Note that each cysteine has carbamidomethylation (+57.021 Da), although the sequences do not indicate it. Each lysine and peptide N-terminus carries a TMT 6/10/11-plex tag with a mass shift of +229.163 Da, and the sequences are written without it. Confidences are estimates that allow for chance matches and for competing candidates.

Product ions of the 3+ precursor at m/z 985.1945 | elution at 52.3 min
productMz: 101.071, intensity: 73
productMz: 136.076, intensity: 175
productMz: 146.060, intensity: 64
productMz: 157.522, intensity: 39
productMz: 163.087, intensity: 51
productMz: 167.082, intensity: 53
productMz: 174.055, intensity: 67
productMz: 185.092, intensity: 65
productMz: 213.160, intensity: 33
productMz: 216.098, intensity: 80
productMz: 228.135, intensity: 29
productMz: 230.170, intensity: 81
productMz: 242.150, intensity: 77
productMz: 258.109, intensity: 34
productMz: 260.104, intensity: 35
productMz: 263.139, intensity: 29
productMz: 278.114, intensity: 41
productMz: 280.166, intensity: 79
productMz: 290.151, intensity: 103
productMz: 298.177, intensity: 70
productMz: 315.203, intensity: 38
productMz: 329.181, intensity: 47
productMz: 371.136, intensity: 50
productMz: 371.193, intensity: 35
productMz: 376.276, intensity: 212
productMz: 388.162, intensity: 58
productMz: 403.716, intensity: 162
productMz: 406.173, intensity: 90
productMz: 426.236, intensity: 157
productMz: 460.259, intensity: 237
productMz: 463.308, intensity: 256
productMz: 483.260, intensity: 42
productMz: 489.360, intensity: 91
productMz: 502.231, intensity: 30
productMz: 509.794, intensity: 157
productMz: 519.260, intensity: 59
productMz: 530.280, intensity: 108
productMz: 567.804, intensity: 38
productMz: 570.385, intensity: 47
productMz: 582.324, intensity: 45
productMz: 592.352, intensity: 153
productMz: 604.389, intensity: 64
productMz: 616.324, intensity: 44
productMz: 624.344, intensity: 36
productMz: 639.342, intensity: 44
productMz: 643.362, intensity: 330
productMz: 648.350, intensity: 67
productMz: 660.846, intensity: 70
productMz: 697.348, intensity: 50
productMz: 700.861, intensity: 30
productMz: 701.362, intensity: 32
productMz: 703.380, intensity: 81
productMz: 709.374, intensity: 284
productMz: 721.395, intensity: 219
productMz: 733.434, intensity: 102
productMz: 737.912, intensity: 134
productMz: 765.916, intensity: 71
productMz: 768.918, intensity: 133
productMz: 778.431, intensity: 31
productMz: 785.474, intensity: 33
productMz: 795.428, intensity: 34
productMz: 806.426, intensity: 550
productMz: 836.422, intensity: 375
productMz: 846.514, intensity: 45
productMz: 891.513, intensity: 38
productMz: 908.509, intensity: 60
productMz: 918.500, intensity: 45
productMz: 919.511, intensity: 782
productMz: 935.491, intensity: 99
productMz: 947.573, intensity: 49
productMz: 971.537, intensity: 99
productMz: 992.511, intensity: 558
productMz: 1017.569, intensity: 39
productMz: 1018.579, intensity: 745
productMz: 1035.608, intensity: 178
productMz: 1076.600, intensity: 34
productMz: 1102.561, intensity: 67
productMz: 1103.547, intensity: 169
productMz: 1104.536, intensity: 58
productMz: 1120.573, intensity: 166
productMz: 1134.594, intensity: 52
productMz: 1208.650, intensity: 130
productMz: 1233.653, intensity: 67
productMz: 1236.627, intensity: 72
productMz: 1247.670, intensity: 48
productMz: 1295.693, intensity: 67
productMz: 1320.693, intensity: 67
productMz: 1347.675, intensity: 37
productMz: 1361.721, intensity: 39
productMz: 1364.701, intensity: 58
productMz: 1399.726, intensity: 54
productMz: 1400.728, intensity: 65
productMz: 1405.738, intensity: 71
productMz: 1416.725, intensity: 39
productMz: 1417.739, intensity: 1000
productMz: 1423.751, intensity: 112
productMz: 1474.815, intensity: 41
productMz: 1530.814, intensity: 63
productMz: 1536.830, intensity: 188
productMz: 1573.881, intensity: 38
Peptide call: GNEIYLVW(+3.99)SQLPSLQGVDEESK
Chance of being right: 0.90
Theoretical neutral mass: 2952.5486 Da
Precursor error: +4.4 ppm
Intensity explained: 75%
Backbone bonds with an ion: 19 of 21
Protein's organism: Rattus norvegicus
Measured neutral mass: 2952.562 Da
Residues whose order the peaks leave open: G1-E3
Peak annotations:
Q immonium 101.071
Y immonium 136.076
internal-PS-H2O 167.082
internal-PS 185.092
internal-LV 213.160
internal-SQ 216.098
tag ion 230.170
internal-QL 242.150
internal-W(+3.99)S-H2O 260.104
internal-W(+3.99)S 278.114
internal-LPS-H2O 280.166
internal-VW(+3.99) 290.151
internal-LPS 298.177
internal-SQL 329.181
y1 376.276
internal-W(+3.99)SQ-H2O 388.162
internal-W(+3.99)SQ 406.173
internal-SQLP 426.236
y2 463.308
internal-PSLQG 483.260
internal-W(+3.99)SQL 519.260
b3 530.280
internal-PSLQGV 582.324
y3 592.352
b4 643.362
y10++ 660.846
y11-NH3++ 700.861
y11-NH3++ 13C 701.362
y4-H2O 703.380
y11++ 709.374
y4 721.395
y12++ 765.916
a5 778.431
b5 806.426
y5 836.422
a6 891.513
b6 919.511
y6 935.491
y7 992.511
b7 1018.579
y8-H2O 1102.561
y8-NH3 1103.547
y8 1120.573
b8 1208.650
y9 1233.653
b9 1295.693
y10 1320.693
y11-H2O 1399.726
y11-H2O 13C 1400.728
b10-H2O 1405.738
y11 1417.739
b10 1423.751
y12 1530.814
b11 1536.830

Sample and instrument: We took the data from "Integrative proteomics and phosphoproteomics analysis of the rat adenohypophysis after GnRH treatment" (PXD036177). Species of origin: Rattus norvegicus. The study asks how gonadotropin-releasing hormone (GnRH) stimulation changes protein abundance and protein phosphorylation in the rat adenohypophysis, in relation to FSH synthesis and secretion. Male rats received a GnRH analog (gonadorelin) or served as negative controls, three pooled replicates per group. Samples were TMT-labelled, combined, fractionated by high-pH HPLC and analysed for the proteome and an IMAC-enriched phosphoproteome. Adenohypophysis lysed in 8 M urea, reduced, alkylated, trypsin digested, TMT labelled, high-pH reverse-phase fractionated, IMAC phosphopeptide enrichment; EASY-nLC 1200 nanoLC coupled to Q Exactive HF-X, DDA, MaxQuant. Recorded for this sample: material: adenohypophysis; multiplexed conditions: negative control and GnRH (gonadorelin) treated. Digest: trypsin. These are HCD spectra.